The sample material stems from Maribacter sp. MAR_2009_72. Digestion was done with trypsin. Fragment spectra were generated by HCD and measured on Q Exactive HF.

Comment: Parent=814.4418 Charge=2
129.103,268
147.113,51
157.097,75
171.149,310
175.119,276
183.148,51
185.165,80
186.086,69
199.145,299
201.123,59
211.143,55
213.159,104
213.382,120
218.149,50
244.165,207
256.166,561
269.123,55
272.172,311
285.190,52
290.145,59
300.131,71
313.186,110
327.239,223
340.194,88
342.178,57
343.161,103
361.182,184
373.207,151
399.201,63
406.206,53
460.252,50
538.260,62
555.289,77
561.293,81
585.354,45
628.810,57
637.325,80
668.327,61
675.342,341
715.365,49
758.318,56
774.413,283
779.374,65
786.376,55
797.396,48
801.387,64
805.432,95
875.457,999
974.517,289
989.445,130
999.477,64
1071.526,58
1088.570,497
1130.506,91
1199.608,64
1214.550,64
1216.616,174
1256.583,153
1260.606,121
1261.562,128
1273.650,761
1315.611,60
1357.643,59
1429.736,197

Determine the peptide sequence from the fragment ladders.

A neutral mass of 1626.869 Da follows from the precursor at m/z 814.4418 with charge 2+.

y series, read from the C-terminus, beginning at water plus a proton (19.018):
y1 175.119: +156.101 = R
y2 290.145: +115.026 = D
y3 361.182: +71.037 = A
y4 460.252: +99.070 = V
y5 561.293: +101.041 = T
y6 675.342: +114.049 = N
y7 774.413: +99.071 = V
y8 875.457: +101.044 = T
y9 974.517: +99.060 = V
y10 1088.570: +114.053 = N
y11 1216.616: +128.046 = Q
y12 1273.650: +57.034 = G
y 1429.736: +156.086 = maybe R, or G + V; order not shown
Gap between the last y ion and the whole peptide (MH+): 198.14 = perhaps V + V

Beginning at a proton (1.007), read the b ions from the N-terminus:
b2 199.145: +198.138 = perhaps V + V
b3 256.166: +57.021 = G

b 256.166 plus y 1273.650 differs from the neutral mass plus two protons by 99.07 = V

So far the sequence reads (198.138 Da)GVGQNVTVNTVADR, with masses in place of the unread parts.

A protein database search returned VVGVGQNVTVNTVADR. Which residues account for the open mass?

Gap 198.138 -> VV (198.137)
Its calculated mass is 1626.869 Da, and the precursor gives 1626.869.

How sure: 0.99
Ions assigned: y1 at 175.119; y2 at 290.145; y3 at 361.182; y4 at 460.252; y5 at 561.293; y6 at 675.342; y7 at 774.413; y8 at 875.457; y9 at 974.517; y10 at 1088.570; y11 at 1216.616; y12 at 1273.650; y12^2+ at 637.325; y14 at 1429.736; y14^2+ at 715.365; b2 at 199.145; b3 at 256.166; y11-NH3 at 1199.608; y12-NH3^2+ at 628.810; a2 at 171.149; parent-H2O^2+ at 805.432; int(VG-CO) at 129.103; int(VG) at 157.097; int(GQ) at 186.086; int(VT) at 201.123; int(GQN) at 300.131; int(VGVG) at 313.186; int(QNV) at 342.178; int(VGQN) at 399.201